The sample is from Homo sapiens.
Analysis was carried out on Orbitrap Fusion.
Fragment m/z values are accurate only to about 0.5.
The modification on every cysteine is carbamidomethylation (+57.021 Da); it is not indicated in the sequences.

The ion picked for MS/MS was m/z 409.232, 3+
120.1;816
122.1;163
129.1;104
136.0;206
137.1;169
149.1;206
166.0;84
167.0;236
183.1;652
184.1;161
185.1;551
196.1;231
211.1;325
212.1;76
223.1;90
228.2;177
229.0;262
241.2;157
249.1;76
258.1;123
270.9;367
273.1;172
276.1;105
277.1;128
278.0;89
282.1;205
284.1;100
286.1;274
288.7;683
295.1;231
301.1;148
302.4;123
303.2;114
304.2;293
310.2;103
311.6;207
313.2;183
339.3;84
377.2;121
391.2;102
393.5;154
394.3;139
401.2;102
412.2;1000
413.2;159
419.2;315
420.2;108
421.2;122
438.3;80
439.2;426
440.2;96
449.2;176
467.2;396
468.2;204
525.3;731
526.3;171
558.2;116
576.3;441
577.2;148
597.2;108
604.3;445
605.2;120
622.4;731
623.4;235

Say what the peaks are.
136.0: Y immonium | 185.1: y1 | 276.1: a2 | 286.1: b2-H2O | 295.1: y2-H2O | 304.2: b2 | 311.6: y5²⁺ | 313.2: y2 | 412.2: y3 | 413.2: y3 isotope | 439.2: a3 | 449.2: b3-H2O | 467.2: b3 | 525.3: y4 | 526.3: y4 isotope | 604.3: b4 | 605.2: b4 isotope | 622.4: y5 | 623.4: y5 isotope

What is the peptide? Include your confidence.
{"R(+10.01)HYHPIVQR(+10.01)": "99%"}